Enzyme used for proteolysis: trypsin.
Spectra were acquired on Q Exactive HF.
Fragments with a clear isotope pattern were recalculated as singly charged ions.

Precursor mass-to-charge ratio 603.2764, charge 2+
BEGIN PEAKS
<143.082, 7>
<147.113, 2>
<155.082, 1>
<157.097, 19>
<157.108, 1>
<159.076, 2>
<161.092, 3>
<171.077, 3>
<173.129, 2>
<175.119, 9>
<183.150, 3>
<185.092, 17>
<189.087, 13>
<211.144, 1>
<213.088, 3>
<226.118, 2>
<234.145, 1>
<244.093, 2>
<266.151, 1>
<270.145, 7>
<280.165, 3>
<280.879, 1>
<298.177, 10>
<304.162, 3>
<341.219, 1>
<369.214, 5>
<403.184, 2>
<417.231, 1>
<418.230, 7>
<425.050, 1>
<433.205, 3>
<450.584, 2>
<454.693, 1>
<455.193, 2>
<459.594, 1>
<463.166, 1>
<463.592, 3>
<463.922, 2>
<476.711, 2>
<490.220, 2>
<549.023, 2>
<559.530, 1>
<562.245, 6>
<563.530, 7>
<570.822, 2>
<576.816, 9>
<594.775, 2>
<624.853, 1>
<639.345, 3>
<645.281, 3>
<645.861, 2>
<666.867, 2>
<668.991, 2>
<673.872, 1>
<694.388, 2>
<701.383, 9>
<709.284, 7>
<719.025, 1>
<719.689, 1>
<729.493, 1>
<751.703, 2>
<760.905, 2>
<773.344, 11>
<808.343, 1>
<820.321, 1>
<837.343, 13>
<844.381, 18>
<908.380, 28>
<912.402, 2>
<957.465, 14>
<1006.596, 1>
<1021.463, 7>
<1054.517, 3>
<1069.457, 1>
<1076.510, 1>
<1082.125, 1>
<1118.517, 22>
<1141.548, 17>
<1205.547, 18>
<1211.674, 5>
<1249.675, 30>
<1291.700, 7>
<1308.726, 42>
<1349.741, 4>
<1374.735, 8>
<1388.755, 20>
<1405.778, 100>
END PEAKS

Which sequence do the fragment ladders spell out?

Converting the precursor at m/z 603.2764 (2+) to neutral mass gives 1204.538 Da.

Stepping through the y ions from the C-terminus, beginning from water plus a proton (19.018):
y1 175.119: +156.101 = R
y2 304.162: +129.043 = E
y3 433.205: +129.043 = E
y4 562.245: +129.040 = E
y5 709.284: +147.039 = M(+15.99)
y6 837.343: +128.059 = Q
y7 908.380: +71.037 = A
y8 1021.463: +113.083 = L/I
y9 1118.517: +97.054 = P
End of the y ladder to MH+: 87.03 = S

b ions: N-terminus first, starting mass one proton (1.007):
b2 185.092: +184.085 = possibly P + S (order not shown)
b3 298.177: +113.085 = L/I
b4 369.214: +71.037 = A
b? 773.344: +404.130 = a gap of unknown composition
Gap from the last b ion to MH+ - H2O: 414.19 = a gap of unknown composition

Answer: the peptide is SPLAQM[+15.9949]EEER, with calculated mass 1204.539 Da. These steps cannot tell L from I.

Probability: 99%
Matched peaks: 157.097 = a2 | 157.108 = y1-H2O | 175.119 = y1 | 185.092 = b2 | 280.165 = b3-H2O | 298.177 = b3 | 304.162 = y2 | 341.219 = a4 | 369.214 = b4 | 433.205 = y3 | 454.693 = y7(2+) | 562.245 = y4 | 645.281 = y5-CH4SO | 709.284 = y5 | 773.344 = b7 | 820.321 = y6-NH3 | 837.343 = y6 | 844.381 = y7-CH4SO | 908.380 = y7 | 957.465 = y8-CH4SO | 1021.463 = y8 | 1054.517 = y9-CH4SO | 1118.517 = y9 | 1205.547 = precursor